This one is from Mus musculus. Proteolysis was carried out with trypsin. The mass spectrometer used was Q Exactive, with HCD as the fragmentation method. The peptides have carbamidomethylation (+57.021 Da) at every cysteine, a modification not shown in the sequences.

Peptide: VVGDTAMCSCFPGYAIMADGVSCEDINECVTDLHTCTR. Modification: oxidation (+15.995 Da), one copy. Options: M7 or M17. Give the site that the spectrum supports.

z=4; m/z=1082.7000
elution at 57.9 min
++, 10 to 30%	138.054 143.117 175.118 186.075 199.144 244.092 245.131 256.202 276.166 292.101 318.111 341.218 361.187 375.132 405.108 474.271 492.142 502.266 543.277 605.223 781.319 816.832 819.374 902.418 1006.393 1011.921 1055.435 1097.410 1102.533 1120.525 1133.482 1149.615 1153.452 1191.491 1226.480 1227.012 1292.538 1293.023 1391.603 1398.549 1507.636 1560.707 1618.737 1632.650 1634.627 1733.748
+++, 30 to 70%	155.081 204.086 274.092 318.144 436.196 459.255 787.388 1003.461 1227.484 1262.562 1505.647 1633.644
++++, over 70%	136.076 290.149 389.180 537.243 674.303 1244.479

The modified site is M7, giving VVGDTAM[+15.9949]CSCFPGYAIMADGVSCEDINECVTDLHTCTR. Placement on M7 fits b10 at 1097.410, b11 at 1244.479 and b13 at 1398.549; placement on M17 does not.

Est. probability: 0.98
Matched peaks: 136.076 (imm(Y)) | 155.081 (int(PG)) | 175.118 (y1) | 199.144 (b2) | 244.092 (int(NE)) | 245.131 (int(FP)) | 276.166 (y2) | 318.111 (int(MAD)) | 318.144 (int(PGY)) | 375.132 (int(MADG)) | 389.180 (int(PGYA)) | 405.108 (int(CED)) | 436.196 (y3) | 492.142 (int(SCED)) | 502.266 (int(PGYAI)) | 537.243 (y4) | 543.277 (b6) | 674.303 (y5) | 787.388 (y6) | 902.418 (y7) | 1003.461 (y8) | 1011.921 (y16++) | 1055.435 (y17++) | 1097.410 (b10) | 1102.533 (y9) | 1133.482 (y19++) | 1244.479 (b11) | 1262.562 (y10) | 1391.603 (y11) | 1398.549 (b13) | 1505.647 (y12) | 1618.737 (y13) | 1632.650 (b15) | 1633.644 (b15 isotope) | 1733.748 (y14)